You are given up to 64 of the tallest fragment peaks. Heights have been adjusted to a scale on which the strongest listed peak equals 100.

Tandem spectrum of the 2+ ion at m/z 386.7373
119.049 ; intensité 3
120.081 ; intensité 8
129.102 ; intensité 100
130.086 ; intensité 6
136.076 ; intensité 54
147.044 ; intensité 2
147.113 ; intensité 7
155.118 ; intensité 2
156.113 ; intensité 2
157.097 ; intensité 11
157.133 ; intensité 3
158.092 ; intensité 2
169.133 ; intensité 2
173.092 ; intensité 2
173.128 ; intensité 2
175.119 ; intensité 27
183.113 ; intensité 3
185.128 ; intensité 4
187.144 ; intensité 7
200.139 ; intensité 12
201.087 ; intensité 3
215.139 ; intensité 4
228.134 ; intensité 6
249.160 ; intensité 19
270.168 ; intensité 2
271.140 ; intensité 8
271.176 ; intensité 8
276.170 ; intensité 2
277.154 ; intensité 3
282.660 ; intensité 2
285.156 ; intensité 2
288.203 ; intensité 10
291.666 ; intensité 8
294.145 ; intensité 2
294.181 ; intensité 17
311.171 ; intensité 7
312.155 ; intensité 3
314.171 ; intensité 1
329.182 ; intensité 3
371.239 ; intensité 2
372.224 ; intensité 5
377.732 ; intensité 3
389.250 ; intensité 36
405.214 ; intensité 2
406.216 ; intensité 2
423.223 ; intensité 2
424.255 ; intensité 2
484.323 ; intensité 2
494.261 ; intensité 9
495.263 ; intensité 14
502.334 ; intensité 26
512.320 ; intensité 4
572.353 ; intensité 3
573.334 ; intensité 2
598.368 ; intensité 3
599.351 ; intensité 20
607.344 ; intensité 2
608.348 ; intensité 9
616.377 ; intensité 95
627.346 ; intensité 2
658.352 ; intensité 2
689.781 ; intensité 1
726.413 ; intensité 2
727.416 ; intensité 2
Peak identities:
129.102 a2+
157.097 b2+
158.092 y1-NH3+
175.119 y1+
187.144 int(LT-CO)
200.139 int(NL-CO)
215.139 int(LT)
228.134 int(NL)
271.140 b3+
271.176 y2-NH3+
288.203 y2+
311.171 int(NLT-H2O)
329.182 int(NLT)
371.239 y3-H2O+
372.224 y3-NH3+
377.732 parent-H2O++
389.250 y3+
484.323 y4-H2O+
502.334 y4+
598.368 y5-H2O+
599.351 y5-NH3+
616.377 y5+
Best hit: GVNLTIR
Estimated probability: 0.99
PTMs: none; Chemical formula: C33H61N11O10; Monoisotopic mass: 771.4603 Da; Matched intensity: 64%; Cleavages seen: 5 of 6; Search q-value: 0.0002; Protein match: Uncharacterized protein (CHLRE_07g339700v5, A8ITJ3); Measured neutral mass: 771.460 Da; Order taken from the database: G1-V2

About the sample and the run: organism=Chlamydomonas reinhardtii. The sample: material: soluble secretome of mating gametes; extract: SDS-PAGE gel slice, tryptic digest. Proteins were proteolysed with trypsin. Instrument: Orbitrap Fusion.